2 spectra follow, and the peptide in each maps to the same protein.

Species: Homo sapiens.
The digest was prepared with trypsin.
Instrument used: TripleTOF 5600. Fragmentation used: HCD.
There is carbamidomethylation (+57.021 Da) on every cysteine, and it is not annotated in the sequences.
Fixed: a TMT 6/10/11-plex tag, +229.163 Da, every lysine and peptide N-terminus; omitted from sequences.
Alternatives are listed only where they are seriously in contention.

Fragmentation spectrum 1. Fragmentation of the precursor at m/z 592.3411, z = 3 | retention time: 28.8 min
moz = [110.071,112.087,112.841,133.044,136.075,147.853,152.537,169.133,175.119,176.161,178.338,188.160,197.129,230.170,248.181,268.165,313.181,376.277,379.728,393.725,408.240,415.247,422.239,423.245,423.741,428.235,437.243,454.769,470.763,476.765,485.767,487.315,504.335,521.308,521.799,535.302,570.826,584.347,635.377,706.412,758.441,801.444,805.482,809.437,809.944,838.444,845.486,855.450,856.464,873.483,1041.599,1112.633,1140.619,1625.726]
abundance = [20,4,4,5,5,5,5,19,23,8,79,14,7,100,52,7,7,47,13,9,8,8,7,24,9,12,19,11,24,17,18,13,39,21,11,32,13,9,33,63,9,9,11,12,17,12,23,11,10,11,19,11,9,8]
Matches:
1) ARGQGSSPVAMQK	99%
Assigned peaks:
| m/z | ion |
|---|---|
| 112.087 | immonium R-NH3 |
| 230.170 | intact tag |
| 268.165 | internal PVA |
| 313.181 | b4-NH3^2 |
| 376.277 | y1 |
| 393.725 | b6^2 |
| 428.235 | b7-H2O^2 |
| 437.243 | b7^2 |
| 476.765 | b8-H2O^2 |
| 485.767 | b8^2 |
| 487.315 | y2-NH3 |
| 504.335 | y2 |
| 535.302 | b9^2 |
| 570.826 | b10^2 |
| 635.377 | y3 |
| 706.412 | y4 |
| 805.482 | y5 |
| 845.486 | a7 |
| 873.483 | b7 |

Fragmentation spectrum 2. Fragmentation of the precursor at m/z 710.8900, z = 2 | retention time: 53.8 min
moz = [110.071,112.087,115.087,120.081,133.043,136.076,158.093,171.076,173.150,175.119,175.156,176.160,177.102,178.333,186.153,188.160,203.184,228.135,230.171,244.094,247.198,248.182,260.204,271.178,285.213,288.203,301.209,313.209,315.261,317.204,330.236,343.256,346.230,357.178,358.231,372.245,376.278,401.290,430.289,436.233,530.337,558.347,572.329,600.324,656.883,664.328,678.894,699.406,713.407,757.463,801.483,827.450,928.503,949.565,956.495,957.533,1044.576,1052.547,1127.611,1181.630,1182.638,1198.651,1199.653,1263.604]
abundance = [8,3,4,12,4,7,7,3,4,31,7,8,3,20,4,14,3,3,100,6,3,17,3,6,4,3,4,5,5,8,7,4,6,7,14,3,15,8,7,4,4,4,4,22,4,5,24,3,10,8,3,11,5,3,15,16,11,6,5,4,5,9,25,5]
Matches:
1) M[Oxidation]SAEINEIIR	99%
Assigned peaks:
| m/z | ion |
|---|---|
| 112.087 | immonium R-NH3 |
| 158.093 | y1-NH3 |
| 175.119 | y1 |
| 230.171 | intact tag |
| 271.178 | y2-NH3 |
| 288.203 | y2 |
| 401.290 | y3 |
| 530.337 | y4 |
| 600.324 | b4-CH4SO |
| 664.328 | b4 |
| 678.894 | prec-CH4SO^2 |
| 713.407 | b5-CH4SO |
| 757.463 | y6 |
| 827.450 | b6-CH4SO |
| 956.495 | b7-CH4SO |
| 957.533 | y8 |
| 1044.576 | y9 |

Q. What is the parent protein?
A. Vinculin (VCL, P18206).

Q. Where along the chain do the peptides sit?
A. MSAEINEIIR (237-246), ARGQGSSPVAMQK (340-352).

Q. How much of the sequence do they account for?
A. Coverage by residue: 23 of 1134 (2%).